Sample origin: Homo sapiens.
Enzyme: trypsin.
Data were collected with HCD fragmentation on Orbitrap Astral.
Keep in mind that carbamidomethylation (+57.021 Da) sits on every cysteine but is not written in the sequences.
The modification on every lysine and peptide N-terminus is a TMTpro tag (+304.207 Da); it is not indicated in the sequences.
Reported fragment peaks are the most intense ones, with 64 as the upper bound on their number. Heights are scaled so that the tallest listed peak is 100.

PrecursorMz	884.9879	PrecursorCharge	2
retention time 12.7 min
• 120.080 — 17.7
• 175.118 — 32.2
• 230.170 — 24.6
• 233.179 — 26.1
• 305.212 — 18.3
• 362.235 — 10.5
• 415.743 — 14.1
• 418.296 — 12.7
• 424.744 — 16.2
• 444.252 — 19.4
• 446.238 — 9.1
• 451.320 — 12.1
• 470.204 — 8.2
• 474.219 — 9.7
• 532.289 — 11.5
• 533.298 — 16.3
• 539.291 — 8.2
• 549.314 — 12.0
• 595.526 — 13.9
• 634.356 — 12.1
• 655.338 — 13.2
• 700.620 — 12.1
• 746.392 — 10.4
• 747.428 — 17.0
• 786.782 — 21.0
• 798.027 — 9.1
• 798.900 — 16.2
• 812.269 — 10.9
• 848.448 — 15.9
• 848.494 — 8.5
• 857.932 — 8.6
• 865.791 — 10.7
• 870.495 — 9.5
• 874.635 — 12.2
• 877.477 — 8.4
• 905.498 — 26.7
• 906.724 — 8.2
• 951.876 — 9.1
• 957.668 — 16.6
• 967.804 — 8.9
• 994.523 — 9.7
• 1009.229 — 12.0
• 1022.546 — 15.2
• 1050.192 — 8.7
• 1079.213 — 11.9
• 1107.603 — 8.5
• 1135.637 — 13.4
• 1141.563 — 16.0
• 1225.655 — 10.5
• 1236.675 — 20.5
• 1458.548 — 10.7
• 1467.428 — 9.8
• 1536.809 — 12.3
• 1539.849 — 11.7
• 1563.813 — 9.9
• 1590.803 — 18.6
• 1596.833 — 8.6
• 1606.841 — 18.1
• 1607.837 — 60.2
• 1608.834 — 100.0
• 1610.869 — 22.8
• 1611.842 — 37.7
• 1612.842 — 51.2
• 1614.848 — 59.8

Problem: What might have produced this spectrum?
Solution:
1. GGNTLTGMALNFIR, near certain

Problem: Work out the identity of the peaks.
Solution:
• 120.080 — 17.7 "immonium F"
• 175.118 — 32.2 "y1"
• 230.170 — 24.6 "unassigned"
• 233.179 — 26.1 "unassigned"
• 305.212 — 18.3 "cleaved tag"
• 362.235 — 10.5 "b1"
• 415.743 — 14.1 "unassigned"
• 418.296 — 12.7 "unassigned"
• 424.744 — 16.2 "unassigned"
• 444.252 — 19.4 "unassigned"
• 446.238 — 9.1 "unassigned"
• 451.320 — 12.1 "unassigned"
• 470.204 — 8.2 "unassigned"
• 474.219 — 9.7 "unassigned"
• 532.289 — 11.5 "y4-NH3"
• 533.298 — 16.3 "b3"
• 539.291 — 8.2 "unassigned"
• 549.314 — 12.0 "y4"
• 595.526 — 13.9 "unassigned"
• 634.356 — 12.1 "b4"
• 655.338 — 13.2 "unassigned"
• 700.620 — 12.1 "unassigned"
• 746.392 — 10.4 "unassigned"
• 747.428 — 17.0 "b5"
• 786.782 — 21.0 "unassigned"
• 798.027 — 9.1 "unassigned"
• 798.900 — 16.2 "unassigned"
• 812.269 — 10.9 "unassigned"
• 848.448 — 15.9 "unassigned"
• 848.494 — 8.5 "b6"
• 857.932 — 8.6 "unassigned"
• 865.791 — 10.7 "unassigned"
• 870.495 — 9.5 "unassigned"
• 874.635 — 12.2 "unassigned"
• 877.477 — 8.4 "unassigned"
• 905.498 — 26.7 "b7"
• 906.724 — 8.2 "unassigned"
• 951.876 — 9.1 "unassigned"
• 957.668 — 16.6 "unassigned"
• 967.804 — 8.9 "unassigned"
• 994.523 — 9.7 "unassigned"
• 1009.229 — 12.0 "unassigned"
• 1022.546 — 15.2 "y9"
• 1050.192 — 8.7 "unassigned"
• 1079.213 — 11.9 "unassigned"
• 1107.603 — 8.5 "unassigned"
• 1135.637 — 13.4 "y10"
• 1141.563 — 16.0 "unassigned"
• 1225.655 — 10.5 "unassigned"
• 1236.675 — 20.5 "y11"
• 1458.548 — 10.7 "unassigned"
• 1467.428 — 9.8 "unassigned"
• 1536.809 — 12.3 "unassigned"
• 1539.849 — 11.7 "unassigned"
• 1563.813 — 9.9 "unassigned"
• 1590.803 — 18.6 "unassigned"
• 1596.833 — 8.6 "unassigned"
• 1606.841 — 18.1 "unassigned"
• 1607.837 — 60.2 "unassigned"
• 1608.834 — 100.0 "unassigned"
• 1610.869 — 22.8 "unassigned"
• 1611.842 — 37.7 "unassigned"
• 1612.842 — 51.2 "unassigned"
• 1614.848 — 59.8 "unassigned"

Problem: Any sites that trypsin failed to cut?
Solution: No missed cleavages.

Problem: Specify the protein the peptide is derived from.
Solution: Collagen alpha-1(XII) chain (COL12A1, Q99715), residues 1273 to 1286.

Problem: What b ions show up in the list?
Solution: b1, b3, b4, b5, b6 and b7.

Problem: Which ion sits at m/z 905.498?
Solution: The annotation at m/z 905.498 is b7, which stands for the first 7 residues (GGNTLTG), charge 1+.